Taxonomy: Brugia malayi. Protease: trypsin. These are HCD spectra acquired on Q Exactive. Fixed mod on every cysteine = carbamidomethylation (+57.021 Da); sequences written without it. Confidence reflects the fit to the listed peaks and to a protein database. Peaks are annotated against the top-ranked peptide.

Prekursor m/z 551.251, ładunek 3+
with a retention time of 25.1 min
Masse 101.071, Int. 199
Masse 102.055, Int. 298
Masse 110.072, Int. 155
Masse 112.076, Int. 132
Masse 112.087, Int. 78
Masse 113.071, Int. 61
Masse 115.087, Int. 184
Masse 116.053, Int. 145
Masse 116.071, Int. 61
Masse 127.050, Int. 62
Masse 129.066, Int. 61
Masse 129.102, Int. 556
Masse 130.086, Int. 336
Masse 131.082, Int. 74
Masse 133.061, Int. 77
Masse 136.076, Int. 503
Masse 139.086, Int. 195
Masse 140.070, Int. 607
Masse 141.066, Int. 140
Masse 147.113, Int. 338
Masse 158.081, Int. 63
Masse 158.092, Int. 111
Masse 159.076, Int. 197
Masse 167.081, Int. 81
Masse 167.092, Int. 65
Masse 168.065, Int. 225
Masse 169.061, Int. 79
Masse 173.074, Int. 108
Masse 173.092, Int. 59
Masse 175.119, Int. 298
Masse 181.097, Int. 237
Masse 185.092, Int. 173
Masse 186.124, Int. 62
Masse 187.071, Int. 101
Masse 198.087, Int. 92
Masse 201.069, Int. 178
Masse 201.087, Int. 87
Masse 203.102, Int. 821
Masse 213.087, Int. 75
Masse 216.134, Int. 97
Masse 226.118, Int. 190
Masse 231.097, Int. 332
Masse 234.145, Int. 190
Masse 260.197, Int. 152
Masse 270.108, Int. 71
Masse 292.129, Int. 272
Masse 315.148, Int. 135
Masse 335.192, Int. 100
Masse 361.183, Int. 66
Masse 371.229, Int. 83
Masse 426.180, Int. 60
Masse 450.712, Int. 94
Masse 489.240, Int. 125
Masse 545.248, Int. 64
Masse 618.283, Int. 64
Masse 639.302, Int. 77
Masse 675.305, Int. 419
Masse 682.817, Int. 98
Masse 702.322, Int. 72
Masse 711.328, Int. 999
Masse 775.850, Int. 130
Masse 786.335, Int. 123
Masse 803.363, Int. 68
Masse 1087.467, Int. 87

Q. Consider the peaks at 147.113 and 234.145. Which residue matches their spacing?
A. Peak-to-peak difference 87.032; matches serine (S), residue mass 87.032.

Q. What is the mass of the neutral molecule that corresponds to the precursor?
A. M = (m/z − 1.00728) × 3 = 1650.731 Da.

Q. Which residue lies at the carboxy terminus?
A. It is lysine (K).

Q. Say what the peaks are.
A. {"711.33": "y13(2+)", "203.10": "a2", "129.10": "y1-H2O", "147.11": "y1", "130.09": "y1-NH3", "231.10": "b2", "102.06": "imm. E", "234.15": "y2", "775.85": "y14(2+)", "335.19": "y3", "682.82": "y12(2+)", "216.13": "y2-H2O", "112.09": "imm. R-NH3", "639.30": "y11(2+)", "213.09": "b2-H2O", "702.32": "y13-H2O(2+)", "270.11": "b3-H2O", "545.25": "precursor-H2O(3+)"}

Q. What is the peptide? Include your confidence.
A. TEGSAENVRDEETSK
Conf.: almost certain, 99%

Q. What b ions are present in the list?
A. b2.